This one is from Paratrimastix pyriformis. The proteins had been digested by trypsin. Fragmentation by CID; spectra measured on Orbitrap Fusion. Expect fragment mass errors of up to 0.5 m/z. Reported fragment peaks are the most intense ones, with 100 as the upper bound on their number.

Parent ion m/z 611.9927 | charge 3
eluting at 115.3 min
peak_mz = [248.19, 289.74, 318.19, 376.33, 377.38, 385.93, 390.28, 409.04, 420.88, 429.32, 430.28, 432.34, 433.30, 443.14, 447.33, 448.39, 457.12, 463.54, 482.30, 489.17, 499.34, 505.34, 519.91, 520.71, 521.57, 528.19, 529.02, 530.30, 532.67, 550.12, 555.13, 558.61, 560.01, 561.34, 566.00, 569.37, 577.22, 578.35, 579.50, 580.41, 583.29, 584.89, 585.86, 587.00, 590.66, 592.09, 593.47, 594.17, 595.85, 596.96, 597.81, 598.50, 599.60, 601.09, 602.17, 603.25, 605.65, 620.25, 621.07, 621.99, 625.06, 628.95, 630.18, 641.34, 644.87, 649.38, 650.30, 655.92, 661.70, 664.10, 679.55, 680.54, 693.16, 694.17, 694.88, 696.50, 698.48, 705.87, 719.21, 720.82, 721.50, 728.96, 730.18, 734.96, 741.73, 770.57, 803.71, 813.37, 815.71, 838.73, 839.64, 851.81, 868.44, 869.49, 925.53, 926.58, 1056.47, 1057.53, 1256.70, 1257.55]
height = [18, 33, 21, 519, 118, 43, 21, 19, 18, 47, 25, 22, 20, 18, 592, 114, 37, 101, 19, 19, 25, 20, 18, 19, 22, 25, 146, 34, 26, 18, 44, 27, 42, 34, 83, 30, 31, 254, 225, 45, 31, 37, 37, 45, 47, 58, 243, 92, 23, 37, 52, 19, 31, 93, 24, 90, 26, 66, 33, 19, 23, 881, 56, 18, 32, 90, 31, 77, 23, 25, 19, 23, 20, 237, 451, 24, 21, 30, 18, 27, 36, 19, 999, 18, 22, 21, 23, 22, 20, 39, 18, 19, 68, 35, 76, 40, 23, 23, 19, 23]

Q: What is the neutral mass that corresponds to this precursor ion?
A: Neutral mass: 1832.956 Da; formula: (m/z − 1.00728) × 3.

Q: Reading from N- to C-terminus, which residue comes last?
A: K, that is, lysine.

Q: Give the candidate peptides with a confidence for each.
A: [TMT6plex]-QVYTFGMEAMAK[TMT6plex]
Conf.: high

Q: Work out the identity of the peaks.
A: {"y1": 376.33, "y1 iso1": 377.38, "y2": 447.33, "y2 iso1": 448.39, "b6++": 463.54, "b7++": 529.02, "y3-NH3": 561.34, "y3": 578.35, "b8++": 593.47, "b3-NH3": 603.25, "b9++": 628.95, "y4": 649.38, "y4 iso1": 650.30, "b10++": 694.17, "b4": 721.50, "b11++": 730.18, "b5": 868.44, "b5 iso1": 869.49, "b6": 925.53, "b6 iso1": 926.58, "b7": 1056.47}

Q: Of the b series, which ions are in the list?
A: b4, b5, b6, b7, b8, b9, b10 and b11.

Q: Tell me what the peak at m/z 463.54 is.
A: What appears at m/z 463.54 is b6++, namely the first 6 residues (QVYTFG), charge 2+.

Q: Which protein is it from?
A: Ubiquitin-activating enzyme E1 1 (PAPYR_7259, A0ABQ8UDI7), residues 24 to 35.